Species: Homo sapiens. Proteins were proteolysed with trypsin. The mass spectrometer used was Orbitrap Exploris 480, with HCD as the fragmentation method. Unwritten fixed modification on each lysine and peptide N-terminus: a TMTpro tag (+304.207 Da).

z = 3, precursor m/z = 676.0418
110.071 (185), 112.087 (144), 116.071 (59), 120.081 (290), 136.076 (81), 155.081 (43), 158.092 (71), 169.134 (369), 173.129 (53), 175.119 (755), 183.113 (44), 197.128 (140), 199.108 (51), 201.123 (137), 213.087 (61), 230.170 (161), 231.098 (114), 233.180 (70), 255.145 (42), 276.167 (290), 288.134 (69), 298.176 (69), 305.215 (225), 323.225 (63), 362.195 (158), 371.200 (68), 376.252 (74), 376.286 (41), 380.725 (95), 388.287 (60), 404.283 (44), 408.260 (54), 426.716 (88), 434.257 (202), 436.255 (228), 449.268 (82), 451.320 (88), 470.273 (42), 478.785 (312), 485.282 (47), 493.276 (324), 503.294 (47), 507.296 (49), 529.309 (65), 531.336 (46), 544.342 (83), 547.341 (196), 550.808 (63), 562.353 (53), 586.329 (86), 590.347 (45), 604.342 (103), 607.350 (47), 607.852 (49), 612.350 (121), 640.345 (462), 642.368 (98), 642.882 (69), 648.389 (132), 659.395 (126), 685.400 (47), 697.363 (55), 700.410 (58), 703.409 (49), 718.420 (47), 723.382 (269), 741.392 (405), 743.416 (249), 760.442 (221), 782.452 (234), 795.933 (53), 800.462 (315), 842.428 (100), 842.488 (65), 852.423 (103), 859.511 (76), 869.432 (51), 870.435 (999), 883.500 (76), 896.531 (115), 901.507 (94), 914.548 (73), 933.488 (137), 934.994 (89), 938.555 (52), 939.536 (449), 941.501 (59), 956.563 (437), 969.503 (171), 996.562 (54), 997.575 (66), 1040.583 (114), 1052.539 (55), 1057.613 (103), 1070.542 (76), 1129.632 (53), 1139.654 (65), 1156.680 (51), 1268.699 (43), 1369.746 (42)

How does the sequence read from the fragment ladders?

The precursor at m/z 676.0418, charge 3+, has a neutral mass of 2025.104 Da.

The y series goes from the C-terminus, and its starting value is water plus a proton (19.018):
y1 175.119: +156.101 = R
y 531.336: +356.217 = a stretch that the mass alone does not identify
y 659.395: +128.059 = a gap, perhaps Q, or A + G
y 760.442: +101.047 = T
y 859.511: +99.069 = V
y 956.563: +97.052 = P
y 1057.613: +101.050 = T
y 1156.680: +99.067 = V
Step from the last y ion to MH+: 869.43 = a stretch that the mass alone does not identify

For the b series, read from the N-terminus and start from a proton (1.007):
b1 436.255: +435.248 = M with the terminal +304.21
b2 493.276: +57.021 = G
b3 640.345: +147.069 = F
b4 741.392: +101.047 = T
b5 870.435: +129.043 = E
b6 969.503: +99.068 = V
b7 1070.542: +101.039 = T

Partial sequence: MGFTEVTPVT{128.059}{356.217}R.

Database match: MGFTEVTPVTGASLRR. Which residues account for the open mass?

GA accounts for the 128.059 gap (calc. 128.059).
SLR accounts for the 356.217 gap (calc. 356.217).
Its calculated mass is 2025.100 Da, and the precursor gives 2025.104.

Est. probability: 0.99
Peak labels:
112.09  R-NH3 immonium
120.08  F immonium
158.09  y1-NH3
169.13  internal-PV-CO
173.13  internal-VT-CO
175.12  y1
183.11  internal-VT-H2O
197.13  internal-PV
199.11  internal-TP
201.12  internal-VT
213.09  internal-TE-H2O
231.10  internal-TE
298.18  internal-VTP
305.22  tag ion
380.73  y7^2+
408.26  a1
436.26  b1
470.27  y9-NH3^2+
478.79  y9^2+
493.28  b2
529.31  y10^2+
531.34  y4
612.35  a3
640.35  b3
642.37  y6-NH3
659.40  y6
723.38  b4-H2O
741.39  b4
743.42  y7-NH3
760.44  y7
795.93  y15^2+
842.49  y8-NH3
852.42  b5-H2O
859.51  y8
870.44  b5
938.56  y9-H2O
939.54  y9-NH3
956.56  y9
969.50  b6
1040.58  y10-NH3
1052.54  b7-H2O
1057.61  y10
1070.54  b7
1139.65  y11-NH3
1156.68  y11
1268.70  y12-NH3
1369.75  y13-NH3